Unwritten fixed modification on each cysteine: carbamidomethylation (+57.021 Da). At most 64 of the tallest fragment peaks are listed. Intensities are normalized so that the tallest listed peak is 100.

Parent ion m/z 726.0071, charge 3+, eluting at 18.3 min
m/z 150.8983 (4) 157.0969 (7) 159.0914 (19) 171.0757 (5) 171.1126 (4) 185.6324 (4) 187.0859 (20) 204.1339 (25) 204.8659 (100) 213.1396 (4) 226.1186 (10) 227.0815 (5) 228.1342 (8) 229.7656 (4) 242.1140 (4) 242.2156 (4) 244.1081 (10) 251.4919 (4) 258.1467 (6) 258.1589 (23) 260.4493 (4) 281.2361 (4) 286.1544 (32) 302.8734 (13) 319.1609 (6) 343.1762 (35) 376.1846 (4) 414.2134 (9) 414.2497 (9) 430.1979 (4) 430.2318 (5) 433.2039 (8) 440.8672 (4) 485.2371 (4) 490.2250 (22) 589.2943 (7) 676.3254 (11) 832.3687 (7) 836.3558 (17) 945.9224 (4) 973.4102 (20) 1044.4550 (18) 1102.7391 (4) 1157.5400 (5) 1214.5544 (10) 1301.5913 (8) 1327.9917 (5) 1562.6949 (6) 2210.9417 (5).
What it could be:
1) VWGVATSSSSGLAHCSVGGGDGK 0.99
Calculated monoisotopic mass: 2175.0015 Da
Share of listed intensity explained: 59%
Bonds covered: 17 of 22
Source protein: Trinucleotide repeat-containing gene 6C protein (Tnrc6c, Q3UHC0)
Taxon: Mus musculus
Neutral mass: 2174.999 Da
Labelled peaks:
ion	m/z
y(2)+	204.1339
y(3)+	319.1609
y(4)+	376.1846
y(5)+	433.2039
y(6)+	490.2250
y(7)+	589.2943
y(8)+	676.3254
y(9)+	836.3558
y(10)+	973.4102
y(11)+	1044.4550
y(12)+	1157.5400
y(13)+	1214.5544
y(14)+	1301.5913
y(17)+	1562.6949
y(18)++	832.3687
b(2)+	286.1544
b(3)+	343.1762
a(2)+	258.1589
internal GV	157.0969
internal VA	171.1126
internal GVA	228.1342
internal WG	244.1081
internal SGL	258.1467
internal WGVA	414.2134
immonium W	159.0914

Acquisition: The sample was taken from Mus musculus. Sample conditions: genotype: wild type; treatment: IgG control pull-down. Enzyme used for proteolysis: trypsin. Spectra were acquired by HCD fragmentation; the instrument was Q Exactive.